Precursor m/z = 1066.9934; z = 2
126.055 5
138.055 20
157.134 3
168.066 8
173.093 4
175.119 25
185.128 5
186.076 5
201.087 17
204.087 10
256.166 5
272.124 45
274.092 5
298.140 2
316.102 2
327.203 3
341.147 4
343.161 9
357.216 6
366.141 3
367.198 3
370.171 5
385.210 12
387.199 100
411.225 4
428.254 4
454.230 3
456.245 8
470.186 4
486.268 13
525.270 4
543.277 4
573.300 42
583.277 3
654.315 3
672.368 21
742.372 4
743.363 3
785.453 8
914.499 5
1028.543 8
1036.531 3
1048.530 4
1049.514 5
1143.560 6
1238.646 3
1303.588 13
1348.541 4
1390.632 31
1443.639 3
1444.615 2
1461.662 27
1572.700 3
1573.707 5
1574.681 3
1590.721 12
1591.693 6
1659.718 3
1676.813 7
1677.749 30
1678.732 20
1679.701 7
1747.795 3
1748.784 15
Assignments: {"y1": 175.119, "y3": 387.199, "y4": 486.268, "y5": 573.300, "y6": 672.368, "y7": 785.453, "y8": 914.499, "y9": 1028.543, "y10": 1143.560, "y11": 1303.588, "y12": 1390.632, "y13": 1461.662, "y14": 1590.721, "y15": 1677.749, "y16": 1748.784, "b2": 201.087, "b3": 272.124, "b4": 385.210, "b5": 456.245, "b6": 543.277, "b8": 743.363, "b13": 1348.541, "y3-NH3": 370.171, "y13-H2O": 1443.639, "y14-H2O": 1572.700, "y15-H2O": 1659.718, "b4-H2O": 367.198, "b6-H2O": 525.270, "b7-H2O": 654.315, "a2": 173.093, "a4": 357.216, "a5": 428.254, "AL-CO internal": 157.134, "AL internal": 185.128, "ALA internal": 256.166, "y14-H2O isotope": 1573.707}
Call: AEALASQ(deam)ASC(cam)DNEIVSVPDR
Est. probability: 0.99
Close rivals: -
PTMs: deamidation on Q7 and carbamidomethylation on C10; Matched intensity: 77%; Bonds covered: 17 of 19; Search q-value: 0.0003; Measured neutral mass: 2131.972 Da; Order taken from the database: A1-E2, P18-D19

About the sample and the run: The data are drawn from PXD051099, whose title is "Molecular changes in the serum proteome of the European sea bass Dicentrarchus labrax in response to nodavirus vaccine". Origin (species): Dicentrarchus labrax. Sample details: material: blood serum. The peptides come from proteins digested with trypsin. Acquired on Orbitrap Exploris 480.